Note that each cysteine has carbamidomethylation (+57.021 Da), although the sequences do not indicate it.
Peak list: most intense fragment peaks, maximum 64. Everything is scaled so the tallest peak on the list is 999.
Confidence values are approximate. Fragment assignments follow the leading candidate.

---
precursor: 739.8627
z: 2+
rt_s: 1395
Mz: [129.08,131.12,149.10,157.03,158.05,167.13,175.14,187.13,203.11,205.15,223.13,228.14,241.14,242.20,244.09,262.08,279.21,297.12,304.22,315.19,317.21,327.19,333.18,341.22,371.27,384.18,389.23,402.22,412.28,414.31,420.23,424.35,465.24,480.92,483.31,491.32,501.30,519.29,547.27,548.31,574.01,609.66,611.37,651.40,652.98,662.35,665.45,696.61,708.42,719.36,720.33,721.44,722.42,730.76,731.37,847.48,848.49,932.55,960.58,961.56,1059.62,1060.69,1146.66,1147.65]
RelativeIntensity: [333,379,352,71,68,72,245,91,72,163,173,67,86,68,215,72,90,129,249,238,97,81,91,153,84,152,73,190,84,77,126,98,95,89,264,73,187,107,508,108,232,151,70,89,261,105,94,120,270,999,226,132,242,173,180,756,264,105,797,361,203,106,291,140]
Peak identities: y2 +ER (304.22) | y5 +GGE (547.27) | y6 +D (662.35) | y7 +G (719.36) | y8 +K (847.48) | y8++ (424.35) | y9 +L (960.58) | y9++ (480.92) | y10 +V (1059.62) | y11 +S (1146.66) | y11++ (574.01) | y12++ +A (609.66) | y14++ +SS (696.61) | b3 +SSS (262.08) | b4 +A (333.18) | b5 +S (420.23) | b6 +V (519.29) | b10 (932.55) | b2-H2O (157.03) | b3-H2O (244.09) | b4-H2O (315.19) | b5-H2O (402.22) | b6-H2O (501.30) | a6 (491.32) | b2 or y1 (175.14) | y13++ or b14++ (652.98) | parent-H2O++ (730.76) | y5 isotope (548.31) | y7 isotope (720.33) | y8 isotope (848.49) | y9 isotope (961.56) | y10 isotope (1060.69) | y11 isotope (1147.65)
Candidate peptides:
  SSSASVLKGDGGEER (high)
PTMs: none
Theoretical neutral mass: 1477.7009 Da
Bonds covered: 10 of 14
From protein: Uncharacterized protein (Tb08.5H5.720, Q57UI2)
Location: 2683-2697
Measured neutral mass: 1477.711 Da
Stretches of unproven order: G11-E13, E14-R15

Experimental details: Taxon: Trypanosoma brucei. The study asks how the organizer protein RESC14 shapes protein interactions within the RNA editing substrate binding complex in Trypanosoma brucei mitochondria. RESC6 and RESC8 were TurboID-tagged in a RESC14 RNAi background, biotinylated mitochondrial proteins were pulled down with streptavidin, and the parental 29-13 cells served as the negative control. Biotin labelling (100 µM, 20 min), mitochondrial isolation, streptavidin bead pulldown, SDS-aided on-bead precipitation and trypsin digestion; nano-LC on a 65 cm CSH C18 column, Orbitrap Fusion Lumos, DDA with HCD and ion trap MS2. The sample: strain: procyclic form 29-13; material: mitochondrial extract; extract: streptavidin pulldown of biotinylated proteins; genotype: RESC6-TurboID, RESC14 RNAi. Protease: trypsin. Mass spectrometer: Orbitrap Fusion Lumos. Fragmentation method: HCD. Expect fragment mass errors of up to 0.5 m/z.